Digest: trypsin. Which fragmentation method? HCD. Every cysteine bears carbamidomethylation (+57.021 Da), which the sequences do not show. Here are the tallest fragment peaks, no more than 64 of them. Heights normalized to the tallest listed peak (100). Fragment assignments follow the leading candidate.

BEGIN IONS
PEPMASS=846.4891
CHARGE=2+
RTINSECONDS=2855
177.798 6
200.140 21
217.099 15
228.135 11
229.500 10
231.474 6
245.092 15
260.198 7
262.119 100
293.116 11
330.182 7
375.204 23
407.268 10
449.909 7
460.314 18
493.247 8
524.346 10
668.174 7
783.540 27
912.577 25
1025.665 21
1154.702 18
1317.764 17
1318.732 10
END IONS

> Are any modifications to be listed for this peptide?
No, nothing to report.

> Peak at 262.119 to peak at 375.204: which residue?
The match is leucine or isoleucine (L/I): gap 113.085, residue mass 113.084.

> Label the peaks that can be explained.
200.140 is NL-CO internal; 228.135 is NL internal; 245.092 is b2-NH3+; 260.198 is y2+; 262.119 is b2+; 293.116 is YE internal; 375.204 is b3+; 460.314 is y4+; 524.346 is PLITV internal; 783.540 is y7+; 912.577 is y8+; 1025.665 is y9+; 1154.702 is y10+; 1317.764 is y11+

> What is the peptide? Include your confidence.
FNLYEIEPLITVLK
ID confidence: 0.99

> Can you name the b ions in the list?
b2 and b3.